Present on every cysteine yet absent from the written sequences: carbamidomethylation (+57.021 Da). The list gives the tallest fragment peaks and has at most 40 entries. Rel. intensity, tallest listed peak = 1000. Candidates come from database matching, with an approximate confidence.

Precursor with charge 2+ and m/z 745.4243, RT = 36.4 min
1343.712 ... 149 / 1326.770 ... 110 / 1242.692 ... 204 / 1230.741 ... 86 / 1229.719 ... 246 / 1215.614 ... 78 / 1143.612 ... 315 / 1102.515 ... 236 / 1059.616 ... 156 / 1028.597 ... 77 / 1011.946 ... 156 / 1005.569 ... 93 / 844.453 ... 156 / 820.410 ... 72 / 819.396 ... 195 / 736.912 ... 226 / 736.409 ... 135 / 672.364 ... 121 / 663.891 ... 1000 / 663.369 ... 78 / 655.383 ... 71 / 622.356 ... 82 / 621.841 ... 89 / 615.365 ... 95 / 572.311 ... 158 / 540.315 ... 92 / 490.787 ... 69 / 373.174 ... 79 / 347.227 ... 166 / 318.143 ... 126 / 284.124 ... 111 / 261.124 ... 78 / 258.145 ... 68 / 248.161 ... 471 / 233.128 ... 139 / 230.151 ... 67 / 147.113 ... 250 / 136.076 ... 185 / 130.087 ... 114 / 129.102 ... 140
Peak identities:
- 663.891: y12++
- 248.161: y2
- 1143.612: b10
- 147.113: y1
- 1229.719: y11
- 736.912: precursor-NH3++
- 1242.692: b11
- 136.076: Imm-Y
- 347.227: y3
- 572.311: b10++
- 1059.616: y9
- 1343.712: b12
- 129.102: y1-H2O
- 233.128: a2
- 736.409: precursor-H2O++
- 318.143: b3
- 672.364: b12++
- 130.087: y1-NH3
- 1326.770: y12
- 615.365: y11++
- 621.841: b11++
- 261.124: b2
- 663.369: b12-H2O++
- 1028.597: b9
- 655.383: y12-NH3++
- 230.151: y2-H2O
Possible sequences:
1. YPGIQTRVLDVTK: near certain
Modifications: none
Formula: C67H112N18O20
Theoretical neutral mass: 1488.8300 Da
Error: +2.7 ppm
Matched intensity: 76%
Protein: Dehydrogenase/reductase SDR family member 6 (BDH2, Q9BUT1)
Location: 49-61
Organism: Homo sapiens
Residues whose order the peaks leave open: Q5-L9

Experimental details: In terms of species, the sample is from Homo sapiens. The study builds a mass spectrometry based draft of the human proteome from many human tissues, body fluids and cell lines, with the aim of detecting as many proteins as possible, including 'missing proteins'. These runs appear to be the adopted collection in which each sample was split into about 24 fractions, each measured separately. The proteins underwent trypsin digestion. Fragmentation | HCD.